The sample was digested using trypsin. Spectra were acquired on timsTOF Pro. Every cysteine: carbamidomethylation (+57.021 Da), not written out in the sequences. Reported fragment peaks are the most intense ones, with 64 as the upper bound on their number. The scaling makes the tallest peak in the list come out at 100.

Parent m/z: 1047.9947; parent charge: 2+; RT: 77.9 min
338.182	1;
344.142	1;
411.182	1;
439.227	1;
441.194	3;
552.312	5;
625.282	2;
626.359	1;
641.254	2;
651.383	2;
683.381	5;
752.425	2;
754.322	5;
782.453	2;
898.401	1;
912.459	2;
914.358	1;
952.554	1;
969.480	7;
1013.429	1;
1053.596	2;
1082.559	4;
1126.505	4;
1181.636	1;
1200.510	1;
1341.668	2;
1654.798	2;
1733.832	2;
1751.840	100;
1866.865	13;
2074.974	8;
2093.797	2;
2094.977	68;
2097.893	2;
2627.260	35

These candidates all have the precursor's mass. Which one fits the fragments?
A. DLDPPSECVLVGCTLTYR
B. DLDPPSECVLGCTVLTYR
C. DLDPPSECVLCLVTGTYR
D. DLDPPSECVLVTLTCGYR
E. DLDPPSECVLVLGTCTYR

Chosen: B (DLDPPSECVLGCTVLTYR).

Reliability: 0.99
Ion assignments: 338.182 y2 | 344.142 b3 | 439.227 y3 | 441.194 b4 | 552.312 y4 | 625.282 b6 | 651.383 y5 | 752.425 y6 | 754.322 b7 | 912.459 y7 | 914.358 b8 | 969.480 y8 | 1013.429 b9 | 1082.559 y9 | 1126.505 b10 | 1181.636 y10 | 1341.668 y11 | 1654.798 y14 | 1733.832 y15-H2O | 1751.840 y15 | 1866.865 y16 | 2094.977 prec